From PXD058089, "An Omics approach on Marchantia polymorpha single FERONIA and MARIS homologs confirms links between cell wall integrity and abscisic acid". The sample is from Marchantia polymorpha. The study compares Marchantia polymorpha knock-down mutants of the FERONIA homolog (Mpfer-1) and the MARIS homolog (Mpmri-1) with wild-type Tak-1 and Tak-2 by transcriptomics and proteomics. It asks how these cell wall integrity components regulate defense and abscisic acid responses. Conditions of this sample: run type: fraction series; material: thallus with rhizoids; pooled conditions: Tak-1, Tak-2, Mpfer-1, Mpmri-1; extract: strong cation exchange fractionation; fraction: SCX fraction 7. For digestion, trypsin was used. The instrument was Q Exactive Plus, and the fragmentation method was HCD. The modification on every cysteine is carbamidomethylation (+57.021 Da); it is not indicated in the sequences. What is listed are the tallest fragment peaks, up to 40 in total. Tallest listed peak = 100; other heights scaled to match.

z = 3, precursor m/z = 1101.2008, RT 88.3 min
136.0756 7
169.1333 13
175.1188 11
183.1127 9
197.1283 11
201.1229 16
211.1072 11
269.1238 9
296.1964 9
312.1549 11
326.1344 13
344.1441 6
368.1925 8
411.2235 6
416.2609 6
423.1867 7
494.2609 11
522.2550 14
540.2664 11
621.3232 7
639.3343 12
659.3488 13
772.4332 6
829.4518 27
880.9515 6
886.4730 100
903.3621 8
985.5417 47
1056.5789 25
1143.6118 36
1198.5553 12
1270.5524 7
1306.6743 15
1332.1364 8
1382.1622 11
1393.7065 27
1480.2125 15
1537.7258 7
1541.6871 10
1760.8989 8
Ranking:
- EVDPVVYNMLHEDPGNVSYSAVGGLNEQIR - 0.99
Backbone bonds with an ion: 15 of 29
Explained peaks:
immonium Y: 136.0756
internal-PV-CO: 169.1333
y(1): 175.1188
internal-PV: 197.1283
a(2): 201.1229
b(2)-H2O: 211.1072
internal-PGN: 269.1238
internal-PVV: 296.1964
internal-VDP: 312.1549
b(3)-H2O: 326.1344
b(3): 344.1441
internal-PGNV: 368.1925
internal-VDPV: 411.2235
y(3): 416.2609
b(4)-H2O: 423.1867
b(5)-H2O: 522.2550
b(5): 540.2664
b(6)-H2O: 621.3232
b(6): 639.3343
y(5): 659.3488
y(6): 772.4332
y(7): 829.4518
y(17)(2+): 880.9515
y(8): 886.4730
y(9): 985.5417
y(10): 1056.5789
y(11): 1143.6118
y(12): 1306.6743
y(24)(2+): 1332.1364
y(13): 1393.7065
b(13): 1541.6871
y(17): 1760.8989